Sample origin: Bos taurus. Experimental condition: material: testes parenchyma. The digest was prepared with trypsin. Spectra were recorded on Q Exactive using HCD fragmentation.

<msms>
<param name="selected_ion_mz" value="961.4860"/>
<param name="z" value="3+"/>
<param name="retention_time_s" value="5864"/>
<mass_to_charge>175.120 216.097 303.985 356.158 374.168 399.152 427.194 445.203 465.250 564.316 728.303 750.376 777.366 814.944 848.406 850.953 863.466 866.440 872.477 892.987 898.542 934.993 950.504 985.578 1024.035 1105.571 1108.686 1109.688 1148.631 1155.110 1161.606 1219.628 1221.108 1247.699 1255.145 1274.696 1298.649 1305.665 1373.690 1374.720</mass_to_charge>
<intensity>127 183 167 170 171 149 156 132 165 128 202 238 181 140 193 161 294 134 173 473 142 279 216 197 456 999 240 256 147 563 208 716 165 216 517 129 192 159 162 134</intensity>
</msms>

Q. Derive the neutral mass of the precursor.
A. Subtract 1.00728 from the m/z and multiply the result by 3: 2881.436 Da.

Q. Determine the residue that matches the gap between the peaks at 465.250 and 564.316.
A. Observed 99.066, residue mass 99.068, matched to valine (V).

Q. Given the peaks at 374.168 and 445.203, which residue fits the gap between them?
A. Measured gap 71.035 versus residue mass 71.037: a match to alanine (A).

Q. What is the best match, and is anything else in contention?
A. ASNTAEVYFDGVRVPAENVLGEVGGGFK, probability 0.99

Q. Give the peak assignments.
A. y21^2 at 1105.571, y23^2 at 1219.628, y22^2 at 1155.110, y24^2 at 1255.145, y18^2 at 892.987, y20^2 at 1024.035, y9 at 863.466, y8 at 750.376, y19^2 at 950.504, internal NT at 216.097, b4 at 374.168, b4-H2O at 356.158, y5 at 465.250, y25^2 at 1305.665, b5-H2O at 427.194, y16^2 at 814.944, b5 at 445.203, y6 at 564.316

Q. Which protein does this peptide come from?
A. Very long-chain specific acyl-CoA dehydrogenase, mitochondrial (ACADVL, P48818), residues 304 to 331.

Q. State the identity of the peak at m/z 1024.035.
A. That peak, m/z 1024.035, is y20^2: the last 20 residues (FDGVRVPAENVLGEVGGGFK), charge 2+.

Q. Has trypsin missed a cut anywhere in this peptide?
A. Total missed: 1 (after R13).

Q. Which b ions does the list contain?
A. b4 and b5.